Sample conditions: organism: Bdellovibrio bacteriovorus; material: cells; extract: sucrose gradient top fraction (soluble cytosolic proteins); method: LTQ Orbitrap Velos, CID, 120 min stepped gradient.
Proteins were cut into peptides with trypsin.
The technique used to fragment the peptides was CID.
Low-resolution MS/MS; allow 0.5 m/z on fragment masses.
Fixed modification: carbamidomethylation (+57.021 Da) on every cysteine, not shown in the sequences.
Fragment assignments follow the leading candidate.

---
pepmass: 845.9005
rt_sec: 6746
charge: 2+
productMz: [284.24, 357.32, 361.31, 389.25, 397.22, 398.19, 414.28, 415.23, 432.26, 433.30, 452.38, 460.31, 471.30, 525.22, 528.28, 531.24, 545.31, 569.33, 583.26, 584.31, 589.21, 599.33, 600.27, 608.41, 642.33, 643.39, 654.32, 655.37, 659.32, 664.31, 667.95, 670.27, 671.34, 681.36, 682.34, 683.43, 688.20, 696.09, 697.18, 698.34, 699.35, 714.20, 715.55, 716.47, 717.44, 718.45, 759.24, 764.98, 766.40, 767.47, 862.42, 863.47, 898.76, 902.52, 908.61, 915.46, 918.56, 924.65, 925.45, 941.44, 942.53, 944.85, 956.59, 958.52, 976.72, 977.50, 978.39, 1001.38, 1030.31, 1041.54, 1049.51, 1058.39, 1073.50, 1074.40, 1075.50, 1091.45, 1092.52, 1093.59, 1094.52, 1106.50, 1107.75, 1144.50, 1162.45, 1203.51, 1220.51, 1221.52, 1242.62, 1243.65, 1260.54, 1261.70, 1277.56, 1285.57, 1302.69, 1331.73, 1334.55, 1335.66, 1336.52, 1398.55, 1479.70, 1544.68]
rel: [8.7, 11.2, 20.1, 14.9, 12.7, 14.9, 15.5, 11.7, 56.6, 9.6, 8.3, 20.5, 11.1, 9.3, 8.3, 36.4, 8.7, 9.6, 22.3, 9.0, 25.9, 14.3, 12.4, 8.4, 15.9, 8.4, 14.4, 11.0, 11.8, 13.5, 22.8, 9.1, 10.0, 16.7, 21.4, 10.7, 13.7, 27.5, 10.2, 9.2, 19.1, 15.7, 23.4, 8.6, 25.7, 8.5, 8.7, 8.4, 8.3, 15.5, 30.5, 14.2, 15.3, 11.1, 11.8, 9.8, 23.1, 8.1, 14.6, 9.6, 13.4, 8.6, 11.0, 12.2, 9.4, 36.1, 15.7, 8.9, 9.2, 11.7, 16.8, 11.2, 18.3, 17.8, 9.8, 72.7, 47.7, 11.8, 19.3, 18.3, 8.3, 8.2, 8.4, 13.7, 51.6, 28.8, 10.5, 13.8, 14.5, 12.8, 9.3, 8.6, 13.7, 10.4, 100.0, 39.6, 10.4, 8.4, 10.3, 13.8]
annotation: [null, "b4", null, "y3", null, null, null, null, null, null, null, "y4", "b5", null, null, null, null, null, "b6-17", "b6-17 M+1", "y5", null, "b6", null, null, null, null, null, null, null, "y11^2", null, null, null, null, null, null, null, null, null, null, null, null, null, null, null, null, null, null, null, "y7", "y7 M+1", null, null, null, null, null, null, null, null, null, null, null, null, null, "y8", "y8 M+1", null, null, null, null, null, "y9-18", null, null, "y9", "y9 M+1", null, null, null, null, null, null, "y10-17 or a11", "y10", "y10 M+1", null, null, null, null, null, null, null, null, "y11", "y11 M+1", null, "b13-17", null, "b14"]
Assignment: GSVINENDLCEALEK (highly likely, 85%); or GSVINENDLCEAIEK (less likely, 10%)
Calculated mass: 1689.7880 Da | Precursor error: -0.9 ppm | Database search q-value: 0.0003 | Precursor neutral mass: 1689.786 Da | Residues the ladder does not order: G1-I4, L9-C10, L13-E14